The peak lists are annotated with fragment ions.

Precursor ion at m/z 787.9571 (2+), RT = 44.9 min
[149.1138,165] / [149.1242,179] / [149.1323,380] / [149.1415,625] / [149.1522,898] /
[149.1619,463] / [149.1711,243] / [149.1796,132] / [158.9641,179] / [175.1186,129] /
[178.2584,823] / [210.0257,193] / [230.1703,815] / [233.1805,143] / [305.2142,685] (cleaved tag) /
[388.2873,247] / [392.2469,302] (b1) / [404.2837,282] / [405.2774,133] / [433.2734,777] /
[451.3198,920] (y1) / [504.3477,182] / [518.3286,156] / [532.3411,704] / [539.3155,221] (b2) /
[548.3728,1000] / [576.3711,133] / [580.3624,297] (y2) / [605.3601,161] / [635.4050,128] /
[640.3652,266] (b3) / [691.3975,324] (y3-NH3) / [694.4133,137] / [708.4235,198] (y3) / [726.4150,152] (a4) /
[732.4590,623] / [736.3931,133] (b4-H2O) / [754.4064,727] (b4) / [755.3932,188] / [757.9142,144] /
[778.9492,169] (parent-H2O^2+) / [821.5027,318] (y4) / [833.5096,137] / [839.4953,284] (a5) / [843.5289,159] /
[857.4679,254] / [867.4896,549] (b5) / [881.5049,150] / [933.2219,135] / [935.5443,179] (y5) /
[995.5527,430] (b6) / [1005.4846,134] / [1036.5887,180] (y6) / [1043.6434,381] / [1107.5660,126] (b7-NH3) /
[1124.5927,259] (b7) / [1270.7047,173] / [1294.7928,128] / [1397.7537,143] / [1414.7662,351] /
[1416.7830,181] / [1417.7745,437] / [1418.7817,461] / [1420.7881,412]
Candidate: [+304.2071]-SFTNIQEK[+304.2071] (99%)
Formula: C58[13C]14H117N13[15N]4O21
Monoisotopic mass: 1573.8961 Da
Error: +2.2 ppm
Intensity explained: 32%
Backbone bonds with an ion: 7 of 7
Protein: Distal membrane-arm assembly complex protein 2 (Dmac2, Q9D7K5)
Location: 73-80
Organism: Mus musculus
Order not fixed by the main ion series: none

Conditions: Biological source: Mus musculus. Experimental condition: material: heart. Protein cleavage by trypsin. The instrument in this experiment was Orbitrap Fusion Lumos; ions were fragmented by HCD.